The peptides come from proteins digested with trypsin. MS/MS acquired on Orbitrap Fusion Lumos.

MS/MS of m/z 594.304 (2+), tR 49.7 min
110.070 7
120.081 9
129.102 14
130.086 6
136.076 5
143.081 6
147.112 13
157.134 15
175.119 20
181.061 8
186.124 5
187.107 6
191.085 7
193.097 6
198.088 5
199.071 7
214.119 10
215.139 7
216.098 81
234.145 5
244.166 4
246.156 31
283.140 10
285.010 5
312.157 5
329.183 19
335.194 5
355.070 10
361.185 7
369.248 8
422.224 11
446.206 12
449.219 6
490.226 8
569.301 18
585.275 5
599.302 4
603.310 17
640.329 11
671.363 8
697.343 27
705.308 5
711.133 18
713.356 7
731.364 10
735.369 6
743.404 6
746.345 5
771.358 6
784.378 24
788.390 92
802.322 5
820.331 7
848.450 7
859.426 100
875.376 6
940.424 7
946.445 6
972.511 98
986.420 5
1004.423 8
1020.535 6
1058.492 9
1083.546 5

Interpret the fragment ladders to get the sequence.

Precursor m/z 594.304, charge 2+, neutral mass 1186.593 Da.

With water plus a proton (19.018) as the starting point, the y ladder from the C-terminus reads:
y1 175.119: +156.101 = R
y2 246.156: +71.037 = A
y3 361.185: +115.029 = D
y4 490.226: +129.041 = E
y5 603.310: +113.084 = L/I
y6 731.364: +128.054 = Q
y7 788.390: +57.026 = G
y8 859.426: +71.036 = A
y9 972.511: +113.085 = L/I
Difference between MH+ and the last y ion: 215.09 = a gap, perhaps N + T, or Q + S

We read the b series from the N-terminus, starting from a proton (1.007):
b2 216.098: +215.091 = a gap, perhaps N + T, or Q + S
b3 329.183: +113.085 = L/I

Putting the steps together: [215.091]LAGQLEDAR. This is not a full sequence. I and L are not distinguished.

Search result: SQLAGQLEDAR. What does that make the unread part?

- SQ: calculated 215.091, observed 215.091
Total: 1186.594 Da calculated, 1186.593 Da from the precursor.

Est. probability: 0.99
What each peak is: 859.426 = y8, 972.511 = y9, 788.390 = y7, 216.098 = b2, 246.156 = y2, 175.119 = y1, 329.183 = b3, 603.310 = y5, 731.364 = y6, 490.226 = y4, 713.356 = y6-H2O, 361.185 = y3, 199.071 = b2-NH3, 771.358 = y7-NH3, 1083.546 = y10-NH3, 198.088 = b2-H2O, 312.157 = b3-NH3